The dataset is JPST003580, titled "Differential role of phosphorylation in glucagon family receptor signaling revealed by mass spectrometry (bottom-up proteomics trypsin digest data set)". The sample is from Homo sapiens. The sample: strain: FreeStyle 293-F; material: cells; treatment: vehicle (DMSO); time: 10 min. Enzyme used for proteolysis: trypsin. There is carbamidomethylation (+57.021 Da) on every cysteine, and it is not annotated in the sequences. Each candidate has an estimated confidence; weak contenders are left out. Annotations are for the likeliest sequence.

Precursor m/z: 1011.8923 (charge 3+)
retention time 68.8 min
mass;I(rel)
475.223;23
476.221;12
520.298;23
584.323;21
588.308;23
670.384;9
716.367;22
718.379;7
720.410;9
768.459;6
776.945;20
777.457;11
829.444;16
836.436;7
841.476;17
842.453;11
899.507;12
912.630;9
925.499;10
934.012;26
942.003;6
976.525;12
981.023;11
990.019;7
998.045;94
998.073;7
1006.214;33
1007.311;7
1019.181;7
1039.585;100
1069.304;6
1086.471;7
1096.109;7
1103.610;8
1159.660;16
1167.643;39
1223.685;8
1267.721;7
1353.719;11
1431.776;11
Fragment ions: 475.223: y4; 588.308: y5 +I; 716.367: y6 +Q; 829.444: y7 +L; 1039.585: y9 +PI; 520.298: y9²⁺; 1167.643: y10 +Q; 584.323: y10²⁺; 1267.721: b11; 720.410: b13²⁺ +AT; 776.945: b14²⁺ +I; 841.476: b15²⁺ +E; 934.012: b17²⁺ +NA; 998.045: b18²⁺ +Q; 1159.660: b21²⁺ +PIL; 1223.685: b22²⁺ +Q; 925.499: y8-NH3; 1006.214: parent-NH3³⁺
Best match: TIEDLRNKIIAATIENAQPILQIDNAR
Probability: 90%
Molecular formula: C131H225N39O43
Error: -2.2 ppm
Explained intensity: 73%
Bond coverage: 10 of 26
Organism: Homo sapiens